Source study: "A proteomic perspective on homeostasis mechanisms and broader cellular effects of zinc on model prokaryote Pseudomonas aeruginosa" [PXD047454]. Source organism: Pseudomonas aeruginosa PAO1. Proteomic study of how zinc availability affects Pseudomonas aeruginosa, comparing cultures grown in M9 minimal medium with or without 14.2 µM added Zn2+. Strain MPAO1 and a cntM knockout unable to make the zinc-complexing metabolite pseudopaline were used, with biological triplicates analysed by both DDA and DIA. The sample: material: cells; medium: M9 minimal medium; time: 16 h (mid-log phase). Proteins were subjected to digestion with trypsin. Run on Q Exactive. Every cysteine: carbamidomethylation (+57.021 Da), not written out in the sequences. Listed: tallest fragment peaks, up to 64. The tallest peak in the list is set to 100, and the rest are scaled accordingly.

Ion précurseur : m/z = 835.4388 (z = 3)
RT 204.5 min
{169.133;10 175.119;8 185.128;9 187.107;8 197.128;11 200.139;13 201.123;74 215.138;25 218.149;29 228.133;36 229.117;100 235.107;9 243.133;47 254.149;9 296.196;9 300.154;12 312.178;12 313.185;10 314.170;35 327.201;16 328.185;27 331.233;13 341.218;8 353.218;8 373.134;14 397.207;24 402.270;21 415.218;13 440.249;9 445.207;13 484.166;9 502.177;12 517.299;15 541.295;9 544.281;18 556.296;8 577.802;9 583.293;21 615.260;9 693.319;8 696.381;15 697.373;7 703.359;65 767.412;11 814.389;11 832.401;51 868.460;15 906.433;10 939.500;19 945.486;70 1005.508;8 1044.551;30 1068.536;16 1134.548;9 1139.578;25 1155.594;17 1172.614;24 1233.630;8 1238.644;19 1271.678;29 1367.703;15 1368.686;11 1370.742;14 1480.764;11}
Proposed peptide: DLVSFMTSGPVVVQVLEGEDAIAK, near certain
Chemical formula: C111H182N26O37S
Calculated monoisotopic mass: 2503.2880 Da
Intensity explained: 67%
Cleavages seen: 15 of 23
Protein's organism: Pseudomonas aeruginosa
Measured neutral mass: 2503.295 Da
Order taken from the database: D1-L2, F5-M6, T7-V11, G18-E19, A23-K24
Peak labels:
  218.149 y2
  331.233 y3
  402.270 y4
  517.299 y5
  703.359 y7
  832.401 y8
  945.486 y9
  1044.551 y10
  1172.614 y11
  1271.678 y12
  1370.742 y13
  229.117 b2
  328.185 b3
  415.218 b4
  693.319 b6
  1134.548 b11
  200.139 y2-H2O
  814.389 y8-H2O
  1155.594 y11-NH3
  577.802 y11-H2O++
  397.207 b4-H2O
  544.281 b5-H2O
  201.123 a2
  169.133 int. PV-CO
  185.128 int. AI
  187.107 int. VS
  197.128 int. PV
  228.133 int. VQ
  235.107 int. SF
  254.149 int. GPV
  296.196 int. PVV
  300.154 int. LEG
  327.201 int. VVQ
  341.218 int. QVL
  353.218 int. GPVV
  373.134 int. GEDA
Probably mixed in: IEALELQNLLEVAEATAIAAEHR (3+, m/z 835.45): y1 175.119, b2 243.133, y2 312.178, b3 314.170, b5 556.296, y5 583.293, y6 696.381, y7 767.412, y8 868.460, y9 939.500, y10 1068.536, y11 1139.578, y12 1238.644, y14 1480.764